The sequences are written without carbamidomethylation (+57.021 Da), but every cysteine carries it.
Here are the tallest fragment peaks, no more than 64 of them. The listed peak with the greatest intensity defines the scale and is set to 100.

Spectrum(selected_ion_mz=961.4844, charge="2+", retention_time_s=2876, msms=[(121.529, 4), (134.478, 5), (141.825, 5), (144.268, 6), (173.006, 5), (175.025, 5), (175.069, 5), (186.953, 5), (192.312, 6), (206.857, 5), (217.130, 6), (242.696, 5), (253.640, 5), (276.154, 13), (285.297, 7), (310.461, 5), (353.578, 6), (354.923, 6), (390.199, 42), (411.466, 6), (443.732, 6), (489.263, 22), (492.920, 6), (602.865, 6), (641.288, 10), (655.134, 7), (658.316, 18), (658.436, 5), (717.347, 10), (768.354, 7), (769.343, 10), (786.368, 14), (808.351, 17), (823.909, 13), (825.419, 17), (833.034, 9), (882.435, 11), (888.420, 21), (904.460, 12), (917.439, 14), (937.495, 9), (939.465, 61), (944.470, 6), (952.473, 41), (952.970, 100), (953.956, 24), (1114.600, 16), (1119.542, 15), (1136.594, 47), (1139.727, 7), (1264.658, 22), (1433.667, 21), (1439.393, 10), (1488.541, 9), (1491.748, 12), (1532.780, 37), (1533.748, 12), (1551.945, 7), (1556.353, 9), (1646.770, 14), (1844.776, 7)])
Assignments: none made
Assignment: no confident match

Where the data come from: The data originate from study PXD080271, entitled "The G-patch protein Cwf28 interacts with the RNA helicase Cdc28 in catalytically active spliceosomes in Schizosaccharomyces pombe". Organism(s): Schizosaccharomyces pombe. Recorded for this sample: strain: h- cwf28-TAP::KanMX4; genotype: Cwf28 C-terminally TAP-tagged; material: tandem affinity purification eluate from cells; treatment: bait: Cwf28-TAP; medium: YE + 5S, 32 °C; extract: tandem affinity purification, tryptic digest. For digestion, trypsin was used. Tandem mass spectra were obtained on LTQ Orbitrap Elite by means of HCD fragmentation.